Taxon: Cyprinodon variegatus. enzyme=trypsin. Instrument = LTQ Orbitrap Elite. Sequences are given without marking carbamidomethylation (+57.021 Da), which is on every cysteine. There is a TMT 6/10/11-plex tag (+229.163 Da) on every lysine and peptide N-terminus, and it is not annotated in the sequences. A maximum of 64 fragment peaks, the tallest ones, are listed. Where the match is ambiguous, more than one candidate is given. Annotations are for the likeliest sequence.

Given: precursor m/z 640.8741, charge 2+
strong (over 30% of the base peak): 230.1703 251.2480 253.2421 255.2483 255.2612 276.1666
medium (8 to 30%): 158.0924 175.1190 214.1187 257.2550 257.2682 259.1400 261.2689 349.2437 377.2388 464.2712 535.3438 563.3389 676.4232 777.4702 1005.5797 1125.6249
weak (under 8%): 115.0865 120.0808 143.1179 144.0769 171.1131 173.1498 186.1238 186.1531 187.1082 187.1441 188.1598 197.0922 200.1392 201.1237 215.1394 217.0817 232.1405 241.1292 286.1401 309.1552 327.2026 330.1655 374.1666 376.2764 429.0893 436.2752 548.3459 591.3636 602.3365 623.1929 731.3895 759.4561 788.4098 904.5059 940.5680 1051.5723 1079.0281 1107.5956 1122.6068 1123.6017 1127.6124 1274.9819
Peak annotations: 175.1190 is y1, 276.1666 is y2, 904.5059 is y8, 377.2388 is b1, 464.2712 is b2, 563.3389 is b3, 676.4232 is b4, 777.4702 is b5, 1005.5797 is b7, 158.0924 is y1-NH3, 259.1400 is y2-NH3, 374.1666 is y3-NH3, 759.4561 is b5-H2O, 349.2437 is a1, 436.2752 is a2, 535.3438 is a3, 330.1655 is internal TLD, 120.0808 is imm(F), 230.1703 is whole tag
Top hit: FSVLTLDTR [99%]
Calculated monoisotopic mass: 1279.7339 Da
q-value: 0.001
Protein match: Leukotriene A(4) hydrolase (A0A3Q2DFS8)